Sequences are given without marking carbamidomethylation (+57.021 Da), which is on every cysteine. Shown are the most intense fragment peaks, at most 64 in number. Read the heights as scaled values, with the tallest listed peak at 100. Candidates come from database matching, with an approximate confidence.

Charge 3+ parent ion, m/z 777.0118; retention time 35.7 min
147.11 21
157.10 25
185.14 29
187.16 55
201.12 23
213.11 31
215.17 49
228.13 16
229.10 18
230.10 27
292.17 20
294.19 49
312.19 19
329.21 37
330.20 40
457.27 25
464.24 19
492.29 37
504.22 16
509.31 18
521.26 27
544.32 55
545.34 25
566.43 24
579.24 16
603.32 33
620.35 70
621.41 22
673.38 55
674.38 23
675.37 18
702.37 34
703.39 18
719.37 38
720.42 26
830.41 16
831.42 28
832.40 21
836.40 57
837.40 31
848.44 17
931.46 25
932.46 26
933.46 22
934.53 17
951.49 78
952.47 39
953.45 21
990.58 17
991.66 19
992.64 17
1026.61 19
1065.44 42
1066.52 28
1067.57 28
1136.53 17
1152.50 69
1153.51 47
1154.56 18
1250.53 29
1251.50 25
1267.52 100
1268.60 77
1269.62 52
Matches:
* VDNYQVETLDSNDYESYFK | very strong, 99%
Modified residues: none | Elemental formula: C103H145N23O39 | Monoisotopic mass: 2328.0070 Da | Error: +2.8 ppm | Backbone bonds with an ion: 16 of 18 | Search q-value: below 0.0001 | Species: Nitrosopumilus maritimus
Peak assignments:
m/z 147.11: y_1
m/z 187.16: a_2
m/z 215.17: b_2
m/z 229.10: y_3 2+
m/z 294.19: y_2
m/z 312.19: b_3-NH3
m/z 329.21: b_3
m/z 457.27: y_3
m/z 464.24: a_4
m/z 492.29: b_4
m/z 544.32: y_4
m/z 545.34: y_4 isotope
m/z 603.32: b_5-NH3
m/z 620.35: b_5
m/z 621.41: b_5 isotope
m/z 673.38: y_5
m/z 674.38: y_5 isotope
m/z 702.37: b_6-NH3
m/z 703.39: b_6-NH3 isotope
m/z 719.37: b_6
m/z 830.41: b_7-H2O
m/z 831.42: b_7-NH3
m/z 836.40: y_6
m/z 837.40: y_6 isotope
m/z 848.44: b_7
m/z 931.46: b_8-H2O
m/z 932.46: b_8-NH3
m/z 951.49: y_7
m/z 952.47: y_7 isotope
m/z 1065.44: y_8
m/z 1066.52: y_8 isotope
m/z 1152.50: y_9
m/z 1153.51: y_9 isotope
m/z 1250.53: y_10-NH3
m/z 1251.50: y_10-NH3 isotope
m/z 1267.52: y_10
m/z 1268.60: y_10 isotope

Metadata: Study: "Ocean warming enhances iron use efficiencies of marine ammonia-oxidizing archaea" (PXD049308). The origin of the sample is Nitrosopumilus maritimus SCM1. Sample details: strain: SCM1; material: whole cells; medium: trace metal clean medium with 1 mM ammonia. Proteins were cut into peptides with trypsin. The measurements were made on Orbitrap Fusion. MS2 resolution: low (0.5 m/z tolerance).